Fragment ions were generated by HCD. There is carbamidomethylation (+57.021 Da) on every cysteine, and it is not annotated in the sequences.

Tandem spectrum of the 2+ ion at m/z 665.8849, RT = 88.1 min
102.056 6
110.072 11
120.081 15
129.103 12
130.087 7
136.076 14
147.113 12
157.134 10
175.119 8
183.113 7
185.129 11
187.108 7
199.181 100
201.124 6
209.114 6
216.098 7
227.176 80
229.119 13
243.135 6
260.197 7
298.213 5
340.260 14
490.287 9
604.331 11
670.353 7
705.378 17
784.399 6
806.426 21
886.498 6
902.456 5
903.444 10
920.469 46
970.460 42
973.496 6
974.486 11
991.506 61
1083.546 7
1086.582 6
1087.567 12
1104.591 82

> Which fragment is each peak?
- y1, 147.113
- y2, 260.197
- y4, 490.287
- y5, 604.331
- y6, 705.378
- y7, 806.426
- y8, 920.469
- y9, 991.506
- y10, 1104.591
- b2, 227.176
- b3, 340.260
- y1-H2O, 129.103
- y1-NH3, 130.087
- y8-H2O, 902.456
- y8-NH3, 903.444
- y9-H2O, 973.496
- y9-NH3, 974.486
- y10-H2O, 1086.582
- y10-NH3, 1087.567
- a2, 199.181
- LA-CO internal, 157.134
- LA internal, 185.129
- NT internal, 216.098
- EL internal, 243.135
- ILA internal, 298.213
- immonium E, 102.056

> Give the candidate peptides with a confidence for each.
IILANTTNTELK
Chance of being right: 99%

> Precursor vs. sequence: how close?
The theoretical m/z is 665.8825, which gives an error of +3.7 ppm.

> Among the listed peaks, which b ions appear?
b2 and b3.